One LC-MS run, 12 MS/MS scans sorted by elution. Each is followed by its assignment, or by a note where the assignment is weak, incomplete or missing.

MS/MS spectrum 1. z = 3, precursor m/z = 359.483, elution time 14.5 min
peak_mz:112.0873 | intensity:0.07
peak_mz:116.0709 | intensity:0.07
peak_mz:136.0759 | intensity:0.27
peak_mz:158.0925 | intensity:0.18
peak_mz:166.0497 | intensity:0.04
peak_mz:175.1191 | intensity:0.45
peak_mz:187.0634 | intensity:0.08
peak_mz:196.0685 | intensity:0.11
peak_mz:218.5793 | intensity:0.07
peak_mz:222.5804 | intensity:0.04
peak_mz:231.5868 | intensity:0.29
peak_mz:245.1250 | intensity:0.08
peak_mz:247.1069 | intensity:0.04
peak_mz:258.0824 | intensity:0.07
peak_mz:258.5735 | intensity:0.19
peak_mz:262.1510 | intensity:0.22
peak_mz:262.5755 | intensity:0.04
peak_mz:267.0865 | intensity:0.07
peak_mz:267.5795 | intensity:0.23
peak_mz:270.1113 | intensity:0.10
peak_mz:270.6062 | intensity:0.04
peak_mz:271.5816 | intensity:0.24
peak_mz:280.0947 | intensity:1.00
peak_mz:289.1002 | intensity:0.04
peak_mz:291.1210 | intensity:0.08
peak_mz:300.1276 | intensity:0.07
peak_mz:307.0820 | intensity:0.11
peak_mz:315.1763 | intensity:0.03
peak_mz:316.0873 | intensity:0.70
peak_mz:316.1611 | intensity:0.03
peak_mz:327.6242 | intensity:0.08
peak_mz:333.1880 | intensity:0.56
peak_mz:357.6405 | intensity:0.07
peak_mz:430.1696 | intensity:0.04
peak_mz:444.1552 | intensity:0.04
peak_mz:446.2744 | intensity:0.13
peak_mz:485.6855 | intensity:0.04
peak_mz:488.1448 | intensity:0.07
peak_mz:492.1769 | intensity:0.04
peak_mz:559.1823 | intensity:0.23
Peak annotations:
| m/z | ion |
|---|---|
| 175.12 | y1+ +R |
| 262.15 | y2+ +S |
| 333.19 | y3+ +A |
| 446.27 | y4+ +I |
| 300.13 | y5++ +D[+37.9469] |
| 357.64 | y6++ +D |
| 158.09 | y1-NH3+ |
| 245.13 | y2-NH3+ |
| 315.18 | y3-H2O+ |
| 316.16 | y3-NH3+ |
| 291.12 | y5-H2O++ |
| 430.17 | y7-H2O++ |
| 112.09 | imm(R-NH3) |
| 136.08 | imm(Y) |
Top hit: AQYDDIASR plus a calcium ion in place of two protons (+37.947 Da), site not determined
Probability correct: 90%
Other contenders: none in contention

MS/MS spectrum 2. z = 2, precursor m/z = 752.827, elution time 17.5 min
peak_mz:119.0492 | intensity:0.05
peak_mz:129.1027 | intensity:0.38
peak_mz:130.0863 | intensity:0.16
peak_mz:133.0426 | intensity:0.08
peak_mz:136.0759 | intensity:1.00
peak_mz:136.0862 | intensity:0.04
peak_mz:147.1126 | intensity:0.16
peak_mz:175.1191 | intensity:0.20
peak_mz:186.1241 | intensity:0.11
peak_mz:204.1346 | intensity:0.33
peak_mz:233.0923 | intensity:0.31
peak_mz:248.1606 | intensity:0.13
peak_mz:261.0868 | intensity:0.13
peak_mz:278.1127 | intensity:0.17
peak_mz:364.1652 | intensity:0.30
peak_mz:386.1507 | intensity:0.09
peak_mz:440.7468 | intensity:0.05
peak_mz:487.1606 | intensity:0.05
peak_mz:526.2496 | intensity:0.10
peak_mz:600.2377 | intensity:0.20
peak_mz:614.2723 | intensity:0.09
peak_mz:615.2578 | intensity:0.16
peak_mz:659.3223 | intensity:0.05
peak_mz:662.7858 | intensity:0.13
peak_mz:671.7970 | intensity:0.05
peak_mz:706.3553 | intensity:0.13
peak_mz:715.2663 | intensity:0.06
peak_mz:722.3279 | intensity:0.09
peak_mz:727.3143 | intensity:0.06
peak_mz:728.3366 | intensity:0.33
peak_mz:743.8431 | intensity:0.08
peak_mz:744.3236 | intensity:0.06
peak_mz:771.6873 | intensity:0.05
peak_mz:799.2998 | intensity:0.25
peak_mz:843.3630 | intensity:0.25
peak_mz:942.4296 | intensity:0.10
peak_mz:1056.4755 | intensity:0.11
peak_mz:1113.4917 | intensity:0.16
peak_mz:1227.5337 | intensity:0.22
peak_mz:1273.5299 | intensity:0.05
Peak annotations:
| m/z | ion |
|---|---|
| 147.11 | y1+ +K |
| 204.13 | y2+ +G |
| 364.17 | y3+ +C[+57.0215] |
| 706.36 | y7+ |
| 843.36 | y8+ +D[+21.9819] |
| 942.43 | y9+ +V |
| 1056.48 | y10+ +N |
| 1227.53 | y12+ +GN |
| 614.27 | y12++ |
| 278.11 | b2+ +YN |
| 799.30 | b7+ |
| 129.10 | y1-H2O+ |
| 130.09 | y1-NH3+ |
| 186.12 | y2-H2O+ |
| 662.79 | y13-NH3++ |
| 261.09 | b2-NH3+ |
| 133.04 | imm(C(cam)) |
| 136.08 | imm(Y) |
Top hit: YNGNNVDLGTAC[+57.0215]GK + a sodium ion in place of a proton (+21.982 Da) (site open)
Probability correct: 90%
Other contenders: none in contention

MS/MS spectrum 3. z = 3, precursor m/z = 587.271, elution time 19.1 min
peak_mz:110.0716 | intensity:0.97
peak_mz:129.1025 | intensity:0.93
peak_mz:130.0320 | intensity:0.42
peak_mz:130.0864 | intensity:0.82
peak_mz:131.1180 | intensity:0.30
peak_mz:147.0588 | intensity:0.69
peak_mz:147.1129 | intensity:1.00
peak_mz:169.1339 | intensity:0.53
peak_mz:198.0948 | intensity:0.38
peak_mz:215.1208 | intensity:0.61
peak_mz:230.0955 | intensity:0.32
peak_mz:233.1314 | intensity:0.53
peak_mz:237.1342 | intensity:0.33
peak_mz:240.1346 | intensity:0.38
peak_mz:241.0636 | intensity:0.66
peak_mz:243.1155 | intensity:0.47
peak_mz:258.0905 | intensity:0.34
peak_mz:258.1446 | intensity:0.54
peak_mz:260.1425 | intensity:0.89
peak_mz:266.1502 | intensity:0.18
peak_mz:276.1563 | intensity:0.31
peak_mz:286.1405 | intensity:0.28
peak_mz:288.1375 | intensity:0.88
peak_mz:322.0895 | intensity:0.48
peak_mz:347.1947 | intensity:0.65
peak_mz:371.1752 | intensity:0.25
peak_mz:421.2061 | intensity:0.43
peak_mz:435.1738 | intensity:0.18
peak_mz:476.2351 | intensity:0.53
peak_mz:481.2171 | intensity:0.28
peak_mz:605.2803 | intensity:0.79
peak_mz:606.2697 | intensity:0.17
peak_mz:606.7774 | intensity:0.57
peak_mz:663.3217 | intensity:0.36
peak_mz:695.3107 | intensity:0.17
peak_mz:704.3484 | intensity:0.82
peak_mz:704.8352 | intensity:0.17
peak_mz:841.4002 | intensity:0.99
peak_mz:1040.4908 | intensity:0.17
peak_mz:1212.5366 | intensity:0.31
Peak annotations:
| m/z | ion |
|---|---|
| 147.11 | y1+ +K |
| 276.16 | y2+ +E |
| 347.19 | y3+ +A |
| 476.24 | y4+ +E |
| 704.35 | y6+ +VE |
| 841.40 | y7+ +H |
| 421.21 | y7++ |
| 1040.49 | y9+ +AQ |
| 1212.54 | y11+ +GD |
| 606.78 | y11++ |
| 663.32 | y12++ +L |
| 288.14 | b2+ +IC[+71.0371] |
| 435.17 | b3+ +M[+15.9949] |
| 605.28 | b5+ +LG |
| 129.10 | y1-H2O+ |
| 130.09 | y1-NH3+ |
| 258.14 | y2-H2O+ |
| 371.18 | b3-CH4SO+ |
| 260.14 | a2+ |
| 237.13 | internal HV |
| 286.14 | internal LGD |
| 322.09 | internal C[+71.0371]M[+15.9949] |
| 110.07 | imm(H) |
Top hit: IC[+71.0371]M[+15.9949]LGDAQHVEEAEK
Probability correct: 75%
Other contenders: none in contention

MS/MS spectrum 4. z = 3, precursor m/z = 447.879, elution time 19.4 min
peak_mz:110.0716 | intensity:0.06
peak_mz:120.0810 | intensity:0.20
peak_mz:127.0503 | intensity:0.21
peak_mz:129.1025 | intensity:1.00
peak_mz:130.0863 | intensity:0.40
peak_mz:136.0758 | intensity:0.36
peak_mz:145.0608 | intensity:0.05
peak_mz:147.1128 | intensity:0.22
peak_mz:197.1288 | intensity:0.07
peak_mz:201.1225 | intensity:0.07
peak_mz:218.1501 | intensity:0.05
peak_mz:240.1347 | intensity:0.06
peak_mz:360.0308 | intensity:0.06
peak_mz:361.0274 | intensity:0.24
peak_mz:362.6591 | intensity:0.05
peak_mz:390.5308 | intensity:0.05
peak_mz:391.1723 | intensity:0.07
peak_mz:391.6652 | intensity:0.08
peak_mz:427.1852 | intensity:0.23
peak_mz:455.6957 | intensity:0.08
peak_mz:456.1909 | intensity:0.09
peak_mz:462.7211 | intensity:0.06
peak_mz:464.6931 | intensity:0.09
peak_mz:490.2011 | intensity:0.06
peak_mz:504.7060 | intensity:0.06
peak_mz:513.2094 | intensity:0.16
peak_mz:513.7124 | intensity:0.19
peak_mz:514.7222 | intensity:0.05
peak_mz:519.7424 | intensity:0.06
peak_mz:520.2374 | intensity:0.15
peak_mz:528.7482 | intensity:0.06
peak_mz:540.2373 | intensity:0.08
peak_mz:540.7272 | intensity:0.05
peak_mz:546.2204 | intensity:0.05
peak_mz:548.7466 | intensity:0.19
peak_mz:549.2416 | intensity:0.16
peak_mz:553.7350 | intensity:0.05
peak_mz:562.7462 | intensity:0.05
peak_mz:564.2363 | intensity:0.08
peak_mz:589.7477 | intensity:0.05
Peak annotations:
| m/z | ion |
|---|---|
| 147.11 | y1+ +K |
| 218.15 | y2+ +A |
| 528.75 | y9++ |
| 390.53 | y10+++ +L |
| 513.21 | b9++ |
| 562.75 | b10++ +V |
| 129.10 | y1-H2O+ |
| 130.09 | y1-NH3+ |
| 201.12 | y2-NH3+ |
| 391.17 | y7-H2O++ |
| 391.67 | y7-NH3++ |
| 455.70 | y8-H2O++ |
| 456.19 | y8-NH3++ |
| 519.74 | y9-H2O++ |
| 520.24 | y9-NH3++ |
| 553.74 | b10-H2O++ |
| 589.75 | b11-NH3++ |
| 145.06 | a2+ |
| 513.71 | b9++ isotope |
Top hit: GDLKEVSEEVAK and a calcium ion in place of two protons (+37.947 Da), position not fixed by the fragments
Probability correct: 40%
Other contenders: none in contention

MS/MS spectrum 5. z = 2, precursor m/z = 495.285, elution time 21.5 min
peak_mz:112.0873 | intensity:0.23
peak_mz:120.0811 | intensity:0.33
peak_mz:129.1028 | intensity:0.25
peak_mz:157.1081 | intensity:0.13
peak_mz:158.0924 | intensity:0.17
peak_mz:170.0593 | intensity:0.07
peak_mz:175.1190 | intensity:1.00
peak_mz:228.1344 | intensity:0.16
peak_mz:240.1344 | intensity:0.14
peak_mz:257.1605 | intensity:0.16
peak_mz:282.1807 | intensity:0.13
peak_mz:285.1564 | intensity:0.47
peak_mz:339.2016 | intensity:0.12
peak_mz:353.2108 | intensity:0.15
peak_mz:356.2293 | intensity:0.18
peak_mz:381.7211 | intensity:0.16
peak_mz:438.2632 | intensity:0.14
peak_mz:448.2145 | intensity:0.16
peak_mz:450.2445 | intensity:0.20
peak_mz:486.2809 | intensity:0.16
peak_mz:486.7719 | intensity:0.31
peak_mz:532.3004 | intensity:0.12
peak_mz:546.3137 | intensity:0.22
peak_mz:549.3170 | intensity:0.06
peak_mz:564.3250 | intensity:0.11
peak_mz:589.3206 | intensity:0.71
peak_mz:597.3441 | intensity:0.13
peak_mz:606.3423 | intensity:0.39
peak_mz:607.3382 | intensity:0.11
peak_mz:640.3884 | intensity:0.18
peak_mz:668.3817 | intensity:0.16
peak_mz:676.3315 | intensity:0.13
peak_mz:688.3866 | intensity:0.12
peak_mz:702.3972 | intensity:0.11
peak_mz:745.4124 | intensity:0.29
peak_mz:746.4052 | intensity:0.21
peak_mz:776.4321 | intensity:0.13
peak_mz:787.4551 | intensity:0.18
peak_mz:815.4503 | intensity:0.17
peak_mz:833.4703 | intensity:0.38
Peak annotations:
| m/z | ion |
|---|---|
| 175.12 | y1+ +R |
| 549.32 | y4+ +AFR |
| 606.34 | y5+ +G |
| 353.21 | y6++ +V |
| 381.72 | y7++ +G |
| 438.26 | y8++ +L |
| 228.13 | b3+ +GGL |
| 285.16 | b4+ +G |
| 815.45 | b9+ |
| 157.11 | y1-H2O+ |
| 158.09 | y1-NH3+ |
| 532.30 | y4-NH3+ |
| 589.32 | y5-NH3+ |
| 688.39 | y6-NH3+ |
| 745.41 | y7-NH3+ |
| 257.16 | a4+ |
| 787.46 | a9+ |
| 486.28 | p-H2O++ |
| 486.77 | p-NH3++ |
| 112.09 | imm(R-NH3) |
| 120.08 | imm(F) |
Top hit: GGLGVGAFRR
Probability correct: 90%
Other contenders: none in contention
Bonds covered: 6 of 9

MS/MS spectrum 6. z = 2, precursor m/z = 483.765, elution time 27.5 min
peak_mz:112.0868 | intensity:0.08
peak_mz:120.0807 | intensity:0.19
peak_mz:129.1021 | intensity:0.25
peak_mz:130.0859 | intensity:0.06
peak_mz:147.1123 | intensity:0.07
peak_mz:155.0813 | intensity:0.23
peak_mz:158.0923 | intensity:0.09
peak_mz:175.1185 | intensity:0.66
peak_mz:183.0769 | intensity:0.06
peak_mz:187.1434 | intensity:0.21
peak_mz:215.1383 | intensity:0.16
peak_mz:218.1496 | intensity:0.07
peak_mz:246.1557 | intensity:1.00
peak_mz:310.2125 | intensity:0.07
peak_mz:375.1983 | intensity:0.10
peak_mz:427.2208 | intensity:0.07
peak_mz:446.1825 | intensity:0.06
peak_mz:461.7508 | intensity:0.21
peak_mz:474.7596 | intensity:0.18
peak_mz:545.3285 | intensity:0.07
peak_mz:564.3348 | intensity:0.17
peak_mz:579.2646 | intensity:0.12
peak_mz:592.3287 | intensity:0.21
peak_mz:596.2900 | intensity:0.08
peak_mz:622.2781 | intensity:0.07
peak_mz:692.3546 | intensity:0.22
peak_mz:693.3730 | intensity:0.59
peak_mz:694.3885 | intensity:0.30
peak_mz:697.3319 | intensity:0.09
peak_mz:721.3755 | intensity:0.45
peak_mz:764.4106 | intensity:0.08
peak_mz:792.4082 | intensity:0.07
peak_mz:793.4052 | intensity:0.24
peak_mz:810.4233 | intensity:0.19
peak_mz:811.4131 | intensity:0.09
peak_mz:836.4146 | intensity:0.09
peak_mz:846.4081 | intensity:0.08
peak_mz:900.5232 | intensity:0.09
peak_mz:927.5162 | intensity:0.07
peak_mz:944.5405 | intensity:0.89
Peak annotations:
| m/z | ion |
|---|---|
| 175.12 | y1+ +R |
| 246.16 | y2+ +A |
| 375.20 | y3+ +E |
| 427.22 | y7++ |
| 215.14 | b2+ +LT |
| 592.33 | b5+ +IIE[+21.9819] |
| 721.38 | b6+ +E |
| 792.41 | b7+ +A |
| 158.09 | y1-NH3+ |
| 622.28 | y5-NH3+ |
| 836.41 | y7-NH3+ |
| 310.21 | b3-H2O+ |
| 187.14 | a2+ |
| 564.33 | a5+ |
| 693.37 | a6+ |
| 764.41 | a7+ |
| 474.76 | p-H2O++ |
| 112.09 | imm(R-NH3) |
Top hit: LTIIEEAR plus a sodium ion in place of a proton (+21.982 Da), site not determined
Probability correct: 90%
Other contenders: none in contention

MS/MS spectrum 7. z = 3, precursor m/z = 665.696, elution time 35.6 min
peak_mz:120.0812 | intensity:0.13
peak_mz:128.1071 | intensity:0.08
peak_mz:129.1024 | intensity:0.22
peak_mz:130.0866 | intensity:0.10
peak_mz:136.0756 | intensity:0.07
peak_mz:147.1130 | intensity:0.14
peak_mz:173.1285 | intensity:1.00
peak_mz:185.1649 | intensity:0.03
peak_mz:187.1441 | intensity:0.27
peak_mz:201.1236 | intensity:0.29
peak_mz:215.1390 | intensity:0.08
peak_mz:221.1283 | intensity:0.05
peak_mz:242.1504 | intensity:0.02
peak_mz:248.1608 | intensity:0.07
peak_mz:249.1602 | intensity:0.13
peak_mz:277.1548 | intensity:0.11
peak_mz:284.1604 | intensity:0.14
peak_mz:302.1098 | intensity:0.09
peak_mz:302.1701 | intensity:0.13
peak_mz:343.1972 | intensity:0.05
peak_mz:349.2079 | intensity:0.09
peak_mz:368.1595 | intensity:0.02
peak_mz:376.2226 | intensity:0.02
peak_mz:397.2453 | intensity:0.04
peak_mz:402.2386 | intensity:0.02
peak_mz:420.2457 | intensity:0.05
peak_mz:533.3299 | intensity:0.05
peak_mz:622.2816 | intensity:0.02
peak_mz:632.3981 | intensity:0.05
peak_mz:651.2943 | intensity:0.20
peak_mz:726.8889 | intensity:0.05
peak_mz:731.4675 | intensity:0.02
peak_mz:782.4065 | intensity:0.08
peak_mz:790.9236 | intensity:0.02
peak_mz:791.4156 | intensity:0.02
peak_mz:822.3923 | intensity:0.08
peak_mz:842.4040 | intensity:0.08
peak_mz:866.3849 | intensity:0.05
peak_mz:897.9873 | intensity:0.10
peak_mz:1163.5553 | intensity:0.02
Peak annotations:
| m/z | ion |
|---|---|
| 147.11 | y1+ +K |
| 248.16 | y2+ +T |
| 349.21 | y3+ +T |
| 420.25 | y4+ +A |
| 533.33 | y5+ +L |
| 632.40 | y6+ +V |
| 731.47 | y7+ +V |
| 726.89 | y14++ |
| 790.92 | y15++ +Q |
| 897.99 | y17++ +TI |
| 201.12 | b2+ +TV |
| 302.17 | b3+ +T |
| 822.39 | b8+ |
| 129.10 | y1-H2O+ |
| 130.09 | y1-NH3+ |
| 402.24 | y4-H2O+ |
| 782.41 | y15-NH3++ |
| 284.16 | b3-H2O+ |
| 397.25 | b4-H2O+ |
| 173.13 | a2+ |
| 187.14 | internal TI-CO |
| 215.14 | internal TI |
| 242.15 | internal IQ |
| 343.20 | internal TIQ |
Top hit: TVTIQAADKDQAVVLATTK with a sodium ion in place of a proton (+21.982 Da) (unlocalised)
Probability correct: 90%
Other contenders: none in contention
Taxon: Arabidopsis thaliana

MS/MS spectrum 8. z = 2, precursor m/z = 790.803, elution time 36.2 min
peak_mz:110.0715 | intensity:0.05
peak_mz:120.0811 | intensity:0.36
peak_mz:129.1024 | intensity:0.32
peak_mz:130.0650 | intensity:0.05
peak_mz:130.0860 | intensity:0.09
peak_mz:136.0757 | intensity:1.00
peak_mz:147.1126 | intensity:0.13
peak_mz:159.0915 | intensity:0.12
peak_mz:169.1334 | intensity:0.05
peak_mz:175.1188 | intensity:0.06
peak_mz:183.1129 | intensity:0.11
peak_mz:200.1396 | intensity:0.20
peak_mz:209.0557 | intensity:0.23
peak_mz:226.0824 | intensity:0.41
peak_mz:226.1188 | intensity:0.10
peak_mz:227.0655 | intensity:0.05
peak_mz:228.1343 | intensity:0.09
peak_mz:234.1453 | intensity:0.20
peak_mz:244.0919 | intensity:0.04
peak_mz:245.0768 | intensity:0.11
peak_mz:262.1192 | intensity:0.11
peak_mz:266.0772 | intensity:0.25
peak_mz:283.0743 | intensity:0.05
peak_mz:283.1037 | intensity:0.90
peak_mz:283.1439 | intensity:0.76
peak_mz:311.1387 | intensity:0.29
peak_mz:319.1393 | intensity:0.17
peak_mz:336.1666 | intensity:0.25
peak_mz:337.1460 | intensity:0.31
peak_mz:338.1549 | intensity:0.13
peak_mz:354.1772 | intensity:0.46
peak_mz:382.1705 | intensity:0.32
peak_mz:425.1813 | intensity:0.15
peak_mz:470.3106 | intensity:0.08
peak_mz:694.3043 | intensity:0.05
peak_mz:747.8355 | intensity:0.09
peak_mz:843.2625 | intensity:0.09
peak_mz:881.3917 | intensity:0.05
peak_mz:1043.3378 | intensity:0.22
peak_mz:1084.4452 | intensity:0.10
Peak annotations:
| m/z | ion |
|---|---|
| 843.26 | y7+ |
| 1043.34 | y9+ +AE |
| 311.14 | b2+ +YF |
| 425.18 | b3+ +N |
| 245.08 | y2-H2O+ |
| 283.14 | a2+ |
| 120.08 | imm(F) |
| 136.08 | imm(Y) |
Top hit: YFNIAENEGEEED + a sodium ion in place of a proton (+21.982 Da) (site open)
Probability correct: 40%
Other contenders: none in contention

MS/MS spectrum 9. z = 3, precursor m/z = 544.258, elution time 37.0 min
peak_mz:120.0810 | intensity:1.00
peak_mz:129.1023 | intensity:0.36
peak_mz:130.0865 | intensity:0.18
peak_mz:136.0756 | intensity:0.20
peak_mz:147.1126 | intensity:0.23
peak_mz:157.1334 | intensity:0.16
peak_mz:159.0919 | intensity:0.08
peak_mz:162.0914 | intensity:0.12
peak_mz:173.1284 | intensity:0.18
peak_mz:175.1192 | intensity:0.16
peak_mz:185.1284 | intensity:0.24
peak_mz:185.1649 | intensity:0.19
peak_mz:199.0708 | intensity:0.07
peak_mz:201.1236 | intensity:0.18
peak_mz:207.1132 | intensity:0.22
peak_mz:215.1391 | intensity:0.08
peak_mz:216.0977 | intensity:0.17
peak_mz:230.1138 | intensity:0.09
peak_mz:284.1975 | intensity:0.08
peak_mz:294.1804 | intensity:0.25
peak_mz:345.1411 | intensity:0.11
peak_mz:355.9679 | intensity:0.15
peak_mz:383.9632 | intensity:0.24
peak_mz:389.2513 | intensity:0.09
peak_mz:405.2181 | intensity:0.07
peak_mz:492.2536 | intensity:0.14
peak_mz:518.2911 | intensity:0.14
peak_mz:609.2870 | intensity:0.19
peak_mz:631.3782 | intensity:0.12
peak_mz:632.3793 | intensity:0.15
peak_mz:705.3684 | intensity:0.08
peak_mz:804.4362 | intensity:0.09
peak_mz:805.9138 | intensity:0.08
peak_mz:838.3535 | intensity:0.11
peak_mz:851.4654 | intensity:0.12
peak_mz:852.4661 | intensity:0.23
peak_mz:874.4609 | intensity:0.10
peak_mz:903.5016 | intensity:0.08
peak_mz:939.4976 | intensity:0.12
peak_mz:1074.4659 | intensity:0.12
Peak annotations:
| m/z | ion |
|---|---|
| 147.11 | y1+ +K |
| 294.18 | y2+ +F |
| 609.29 | y5+ +GEE |
| 1074.47 | y10+ |
| 201.12 | b2+ +IS |
| 838.35 | b8+ |
| 129.10 | y1-H2O+ |
| 130.09 | y1-NH3+ |
| 173.13 | a2+ |
| 345.14 | internal SQE |
| 120.08 | imm(F) |
Top hit: ISQEVSGDALGEEFK + a sodium ion in place of a proton (+21.982 Da) (site open)
Probability correct: 20%
Other contenders: LSQEVSGDALGEEFK plus a sodium ion in place of a proton (+21.982 Da), site not determined, probability 20%
The sequence fits with Ile and with Leu.

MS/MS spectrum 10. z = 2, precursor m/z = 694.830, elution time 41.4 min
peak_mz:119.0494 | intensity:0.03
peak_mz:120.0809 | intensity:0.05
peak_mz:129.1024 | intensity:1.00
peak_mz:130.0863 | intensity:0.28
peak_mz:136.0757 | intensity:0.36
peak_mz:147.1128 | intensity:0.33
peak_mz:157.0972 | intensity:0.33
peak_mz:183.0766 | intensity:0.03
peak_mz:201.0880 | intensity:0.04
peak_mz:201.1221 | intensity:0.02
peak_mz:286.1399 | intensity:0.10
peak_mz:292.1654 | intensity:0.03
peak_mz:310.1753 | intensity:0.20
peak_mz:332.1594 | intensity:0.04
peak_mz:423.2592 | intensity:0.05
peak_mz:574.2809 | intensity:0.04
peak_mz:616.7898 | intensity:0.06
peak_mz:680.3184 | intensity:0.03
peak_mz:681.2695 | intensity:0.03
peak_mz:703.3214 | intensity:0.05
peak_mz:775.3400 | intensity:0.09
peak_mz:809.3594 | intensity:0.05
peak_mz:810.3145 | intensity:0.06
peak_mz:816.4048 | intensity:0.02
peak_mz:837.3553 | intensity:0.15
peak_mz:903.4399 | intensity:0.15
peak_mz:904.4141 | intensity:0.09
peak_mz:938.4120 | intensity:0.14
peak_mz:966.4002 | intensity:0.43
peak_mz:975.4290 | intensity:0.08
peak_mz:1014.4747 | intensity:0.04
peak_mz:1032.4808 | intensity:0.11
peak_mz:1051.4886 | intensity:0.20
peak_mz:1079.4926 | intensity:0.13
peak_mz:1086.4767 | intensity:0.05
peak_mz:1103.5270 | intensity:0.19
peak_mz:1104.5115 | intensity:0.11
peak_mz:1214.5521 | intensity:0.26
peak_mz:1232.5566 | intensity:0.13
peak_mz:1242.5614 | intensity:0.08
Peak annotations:
| m/z | ion |
|---|---|
| 147.11 | y1+ +K |
| 310.18 | y2+ +Y |
| 423.26 | y3+ +L |
| 574.28 | y4+ +E[+21.9819] |
| 703.32 | y5+ +E |
| 816.40 | y6+ +I |
| 903.44 | y7+ +S |
| 1032.48 | y8+ +E |
| 1103.53 | y9+ +A |
| 1232.56 | y10+ +E |
| 616.79 | y10++ |
| 157.10 | b2+ +GV |
| 286.14 | b3+ +E |
| 966.40 | b9+ |
| 1079.49 | b10+ +L |
| 1242.56 | b11+ +Y |
| 130.09 | y1-NH3+ |
| 292.17 | y2-H2O+ |
| 1014.47 | y8-H2O+ |
| 1086.48 | y9-NH3+ |
| 1214.55 | y10-H2O+ |
| 129.10 | a2+ |
| 938.41 | a9+ |
| 1051.49 | a10+ |
| 183.08 | internal EA-H2O |
| 201.09 | internal EA |
| 201.12 | internal SI |
| 136.08 | imm(Y) |
Top hit: GVEAESIEELYK with a sodium ion in place of a proton (+21.982 Da) (unlocalised)
Probability correct: 90%
Other contenders: none in contention

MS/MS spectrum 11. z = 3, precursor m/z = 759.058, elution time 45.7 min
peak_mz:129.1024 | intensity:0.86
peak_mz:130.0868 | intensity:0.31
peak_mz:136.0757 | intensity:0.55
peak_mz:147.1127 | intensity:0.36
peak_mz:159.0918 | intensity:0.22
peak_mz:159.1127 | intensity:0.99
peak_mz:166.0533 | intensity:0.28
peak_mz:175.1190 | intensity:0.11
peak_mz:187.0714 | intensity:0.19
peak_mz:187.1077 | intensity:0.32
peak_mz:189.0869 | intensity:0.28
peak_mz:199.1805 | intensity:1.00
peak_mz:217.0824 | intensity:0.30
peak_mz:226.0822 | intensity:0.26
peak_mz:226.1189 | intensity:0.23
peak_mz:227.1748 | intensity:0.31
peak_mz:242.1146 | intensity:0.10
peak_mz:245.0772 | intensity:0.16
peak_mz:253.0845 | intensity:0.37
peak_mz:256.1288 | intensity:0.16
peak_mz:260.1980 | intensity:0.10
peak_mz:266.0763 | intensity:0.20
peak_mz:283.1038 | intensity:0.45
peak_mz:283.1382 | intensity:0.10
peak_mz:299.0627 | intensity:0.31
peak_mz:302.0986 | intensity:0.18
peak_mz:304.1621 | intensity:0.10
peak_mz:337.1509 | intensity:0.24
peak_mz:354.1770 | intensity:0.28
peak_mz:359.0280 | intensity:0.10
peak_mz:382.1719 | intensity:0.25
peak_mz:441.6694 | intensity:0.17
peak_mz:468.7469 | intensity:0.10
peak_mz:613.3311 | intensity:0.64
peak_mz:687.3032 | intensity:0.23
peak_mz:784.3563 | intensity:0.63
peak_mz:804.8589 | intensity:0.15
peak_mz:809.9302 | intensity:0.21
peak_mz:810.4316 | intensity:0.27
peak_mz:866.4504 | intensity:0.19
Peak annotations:
| m/z | ion |
|---|---|
| 147.11 | y1+ +K |
| 260.20 | y2+ +I |
| 809.93 | y13++ |
| 227.17 | b2+ +LL |
| 129.10 | y1-H2O+ |
| 130.09 | y1-NH3+ |
| 199.18 | a2+ |
| 302.10 | internal GED |
| 136.08 | imm(Y) |
| 810.43 | y13++ isotope |
Top hit: LLGEDEPEKLQTH[+57.0215]FSAYIK
Probability correct: 20%
Other contenders: LLGEDEPE[+57.0215]KLQTHFSAYIK, probability 10%
The doubt is over which residue is modified.

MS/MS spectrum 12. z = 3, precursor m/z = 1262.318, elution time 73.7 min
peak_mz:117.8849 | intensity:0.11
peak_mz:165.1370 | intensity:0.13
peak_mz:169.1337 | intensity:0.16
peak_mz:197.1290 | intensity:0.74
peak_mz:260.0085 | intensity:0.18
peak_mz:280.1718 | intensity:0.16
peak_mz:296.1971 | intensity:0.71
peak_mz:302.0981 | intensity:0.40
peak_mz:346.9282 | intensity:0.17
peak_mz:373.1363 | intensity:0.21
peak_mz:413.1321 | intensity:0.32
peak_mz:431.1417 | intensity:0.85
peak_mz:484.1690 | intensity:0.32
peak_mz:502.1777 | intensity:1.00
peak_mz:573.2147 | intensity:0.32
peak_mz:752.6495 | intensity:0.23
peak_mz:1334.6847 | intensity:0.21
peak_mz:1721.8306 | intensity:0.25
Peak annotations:
| m/z | ion |
|---|---|
| 302.10 | b3+ +[+42.0106]-SGD |
| 431.14 | b4+ +E |
| 502.18 | b5+ +A |
| 573.21 | b6+ +A |
| 413.13 | b4-H2O+ |
| 484.17 | b5-H2O+ |
| 169.13 | internal PV-CO |
| 197.13 | internal PV |
| 296.20 | internal PVV |
| 373.14 | internal GDEA |
Top hit: [+42.0106]-SGDEAAPVVVPPPVAEPAAIPEDMDLMTALELTLRK
Probability correct: 35%
Other contenders: none in contention

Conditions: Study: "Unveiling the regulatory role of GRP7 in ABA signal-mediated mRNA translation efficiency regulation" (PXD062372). The sample derives from Arabidopsis thaliana. Recorded for this sample: material: seedlings, 3 days old; strain: Col-0; genotype: pACTIN2::FLAG-eL18y transgenic; extract: anti-FLAG immunoprecipitate; method: in-gel digest, nanoLC-MS/MS Q Exactive. Proteolytic enzyme: trypsin. MS2 fragmentation method: HCD.